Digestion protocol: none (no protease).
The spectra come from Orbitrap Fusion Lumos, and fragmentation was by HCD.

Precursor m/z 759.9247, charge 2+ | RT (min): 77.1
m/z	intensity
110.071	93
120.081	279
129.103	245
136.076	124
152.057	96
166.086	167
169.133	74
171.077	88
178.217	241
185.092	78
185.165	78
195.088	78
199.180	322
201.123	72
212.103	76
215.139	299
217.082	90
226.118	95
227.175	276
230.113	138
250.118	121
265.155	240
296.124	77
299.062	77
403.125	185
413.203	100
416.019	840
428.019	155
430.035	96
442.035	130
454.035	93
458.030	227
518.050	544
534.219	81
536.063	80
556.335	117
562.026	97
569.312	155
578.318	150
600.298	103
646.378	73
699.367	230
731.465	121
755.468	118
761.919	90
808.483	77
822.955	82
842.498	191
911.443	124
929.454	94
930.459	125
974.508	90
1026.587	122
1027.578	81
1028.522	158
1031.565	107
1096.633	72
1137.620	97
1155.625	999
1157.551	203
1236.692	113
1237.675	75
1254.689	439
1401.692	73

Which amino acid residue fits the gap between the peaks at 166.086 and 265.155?
The step is 99.069; valine (V) has residue mass 99.068 and matches it.

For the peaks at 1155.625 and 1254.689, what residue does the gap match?
The spacing of 99.064 matches valine (V), whose residue mass is 99.068.

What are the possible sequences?
LLDTLKASPSEVVF
Probability correct: 99%

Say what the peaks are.
b11: 1155.625
b12: 1254.689
a2: 199.180
Imm-F: 120.081
b2: 227.175
y2: 265.155
b8: 842.498
y1: 166.086
b11-H2O 2+: 569.312
b11 2+: 578.318
b10: 1026.587
b7: 755.468
b5: 556.335
b12-H2O: 1236.692
internal PSEV: 413.203
b11-H2O: 1137.620
b12-NH3: 1237.675

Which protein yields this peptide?
Bifunctional epoxide hydrolase 2 (EPHX2, P34913), residues 169 to 182.

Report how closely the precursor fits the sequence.
Theory gives m/z 759.9243; the error is then +0.5 ppm.

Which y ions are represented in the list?
y1 and y2.

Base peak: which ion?
m/z 1155.625 corresponds to b11, i.e. the first 11 residues (LLDTLKASPSE), charge 1+.